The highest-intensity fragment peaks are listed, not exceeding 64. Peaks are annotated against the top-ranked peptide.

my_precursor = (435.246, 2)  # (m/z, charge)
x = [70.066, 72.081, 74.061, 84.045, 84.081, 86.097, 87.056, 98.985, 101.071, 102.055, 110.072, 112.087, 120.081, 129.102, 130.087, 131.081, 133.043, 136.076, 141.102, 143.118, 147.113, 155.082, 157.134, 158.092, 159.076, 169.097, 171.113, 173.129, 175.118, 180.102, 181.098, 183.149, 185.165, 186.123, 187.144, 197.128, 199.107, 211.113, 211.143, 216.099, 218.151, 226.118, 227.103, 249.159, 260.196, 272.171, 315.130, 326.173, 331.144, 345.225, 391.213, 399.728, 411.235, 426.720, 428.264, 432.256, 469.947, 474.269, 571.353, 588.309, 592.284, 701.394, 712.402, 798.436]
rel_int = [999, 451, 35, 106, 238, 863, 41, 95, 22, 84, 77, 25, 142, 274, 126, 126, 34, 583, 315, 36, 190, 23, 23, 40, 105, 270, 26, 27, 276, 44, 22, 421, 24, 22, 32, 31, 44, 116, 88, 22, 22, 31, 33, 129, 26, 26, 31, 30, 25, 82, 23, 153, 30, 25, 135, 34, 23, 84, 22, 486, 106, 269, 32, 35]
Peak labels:
m/z 70.066: immonium P
m/z 86.097: immonium L/I
m/z 588.309: y5
m/z 72.081: immonium V
m/z 183.149: internal PL-28
m/z 141.102: a2
m/z 175.118: y1
m/z 169.097: b2
m/z 701.394: y6
m/z 399.728: y7^2+
m/z 84.045: immonium E-18
m/z 211.143: internal PL
m/z 474.269: y4
m/z 102.055: immonium E
m/z 345.225: y3
m/z 87.056: immonium N
m/z 158.092: y1-17
m/z 143.118: internal AV-28
m/z 798.436: y7
m/z 315.130: internal NEA
m/z 171.113: internal AV
m/z 112.087: immonium R-17
m/z 391.213: y7-17^2+
Best candidate: APLNEAVR 0.99
Modifications: none; Molecular formula: C37H64N12O12; Explained intensity: 62%; Backbone bonds with an ion: 6 of 7; Precursor neutral mass: 868.477 Da; Residues the ladder does not order: A6-V7

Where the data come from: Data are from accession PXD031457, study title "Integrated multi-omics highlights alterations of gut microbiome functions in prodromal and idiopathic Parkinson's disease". Digestion was done with trypsin. Acquisition was done on Q Exactive HF.